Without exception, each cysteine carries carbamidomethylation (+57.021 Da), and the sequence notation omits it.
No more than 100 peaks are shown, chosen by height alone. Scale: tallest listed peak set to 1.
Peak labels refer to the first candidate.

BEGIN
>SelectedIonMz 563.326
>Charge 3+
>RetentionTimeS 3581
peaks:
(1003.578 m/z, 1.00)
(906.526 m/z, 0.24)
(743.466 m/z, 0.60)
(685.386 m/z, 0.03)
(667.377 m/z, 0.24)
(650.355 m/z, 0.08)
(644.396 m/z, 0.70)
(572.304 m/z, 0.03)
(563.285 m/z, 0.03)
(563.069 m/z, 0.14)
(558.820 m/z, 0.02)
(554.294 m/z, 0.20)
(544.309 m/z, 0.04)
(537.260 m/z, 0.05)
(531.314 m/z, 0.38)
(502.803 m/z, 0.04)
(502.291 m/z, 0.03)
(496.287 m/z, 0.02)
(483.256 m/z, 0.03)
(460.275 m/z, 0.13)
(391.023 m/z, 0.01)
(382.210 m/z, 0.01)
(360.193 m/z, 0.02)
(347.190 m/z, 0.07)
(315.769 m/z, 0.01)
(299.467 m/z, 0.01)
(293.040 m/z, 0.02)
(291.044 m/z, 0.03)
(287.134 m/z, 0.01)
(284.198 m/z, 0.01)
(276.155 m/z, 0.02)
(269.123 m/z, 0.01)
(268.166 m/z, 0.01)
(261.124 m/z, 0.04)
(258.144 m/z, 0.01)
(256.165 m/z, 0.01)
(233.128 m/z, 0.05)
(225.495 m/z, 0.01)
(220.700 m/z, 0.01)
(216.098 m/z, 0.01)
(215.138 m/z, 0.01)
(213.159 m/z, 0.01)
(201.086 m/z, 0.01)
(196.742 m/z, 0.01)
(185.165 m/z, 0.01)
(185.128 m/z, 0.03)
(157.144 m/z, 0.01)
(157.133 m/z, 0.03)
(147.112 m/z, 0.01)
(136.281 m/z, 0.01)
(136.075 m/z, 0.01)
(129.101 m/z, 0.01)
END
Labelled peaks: y1-H2O = 129.101 | imm Y = 136.075 | y1 = 147.112 | a2 = 157.133 | b2 = 185.128 | internal-VI-CO = 185.165 | internal-AE = 201.086 | internal-VI = 213.159 | internal-LT = 215.138 | internal-TN = 216.098 | internal-PY-CO = 233.128 | internal-ALA = 256.165 | y2-H2O = 258.144 | internal-PY = 261.124 | b3-H2O = 268.166 | internal-TNA-H2O = 269.123 | y2 = 276.155 | internal-VIA = 284.198 | internal-TNA = 287.134 | y3 = 347.190 | internal-PYV = 360.193 | b4-H2O = 382.210 | y4 = 460.275 | y9(2+) = 502.291 | y5 = 531.314 | a6 = 544.309 | b6-H2O = 554.294 | b6 = 572.304 | y6 = 644.396 | b7-H2O = 667.377 | b7 = 685.386 | y7 = 743.466 | y8 = 906.526 | y9 = 1003.578
Match: ALTNATLPYVIALAEK
Reliability: near certain, 99%
Intensity explained: 89% | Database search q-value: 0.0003 | Protein match: Alanine dehydrogenase (aldA, A0AAI8ZKS0) | Location: 312-327 | Species: Clavibacter nebraskensis | Stretches of unproven order: A1-L2, T3-T6

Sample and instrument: Taxon: Clavibacter nebraskensis NCPPB 2581. Cells removed by centrifugation and filtration; filtrate concentrated (10 kDa), TCA-acetone precipitation, reduction, alkylation, dialysis, trypsin digestion, C18 desalting; nanoLC (C18, 120 min gradient) Q Exactive. Sample conditions: material: bacterial secretome; strain: DOAB232 (weakly aggressive); medium: tomato xylem sap (non-host). Proteins were digested with trypsin. The instrument in this experiment was Q Exactive.